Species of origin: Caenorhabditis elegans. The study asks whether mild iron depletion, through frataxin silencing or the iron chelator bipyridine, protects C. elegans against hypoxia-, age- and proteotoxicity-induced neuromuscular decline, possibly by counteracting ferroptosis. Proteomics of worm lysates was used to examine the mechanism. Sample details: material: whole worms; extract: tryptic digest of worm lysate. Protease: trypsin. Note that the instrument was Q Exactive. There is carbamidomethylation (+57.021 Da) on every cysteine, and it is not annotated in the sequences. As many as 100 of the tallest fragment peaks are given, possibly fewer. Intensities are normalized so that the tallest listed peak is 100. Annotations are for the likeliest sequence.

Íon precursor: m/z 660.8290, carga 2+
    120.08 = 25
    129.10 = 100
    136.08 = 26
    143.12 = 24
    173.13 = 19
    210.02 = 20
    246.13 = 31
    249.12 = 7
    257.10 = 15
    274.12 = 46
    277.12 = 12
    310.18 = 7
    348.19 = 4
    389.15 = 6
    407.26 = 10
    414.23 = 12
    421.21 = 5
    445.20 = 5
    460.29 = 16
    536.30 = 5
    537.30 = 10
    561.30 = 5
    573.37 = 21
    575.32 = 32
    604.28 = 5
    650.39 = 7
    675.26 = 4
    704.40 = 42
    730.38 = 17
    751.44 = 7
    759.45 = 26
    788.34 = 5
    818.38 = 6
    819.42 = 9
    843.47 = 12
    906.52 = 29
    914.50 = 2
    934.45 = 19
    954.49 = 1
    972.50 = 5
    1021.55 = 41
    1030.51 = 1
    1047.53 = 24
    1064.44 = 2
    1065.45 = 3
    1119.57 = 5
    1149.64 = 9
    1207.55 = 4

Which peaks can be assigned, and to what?
  120.08 F immonium
  129.10 y1-H2O
  246.13 a2
  274.12 b2
  389.15 internal CLD
  407.26 y3
  445.20 internal PAEF
  536.30 y4
  604.28 y10++
  704.40 y6
  819.42 y7
  934.45 y8
  1030.51 y9-NH3
  1047.53 y9
  1207.55 y10

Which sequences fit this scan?
ICLDDPAEFLK
ID confidence: confident

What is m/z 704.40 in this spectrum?
The m/z 704.40 peak is y6, meaning the last 6 residues (PAEFLK), charge 1+.

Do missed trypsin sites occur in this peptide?
The peptide contains none.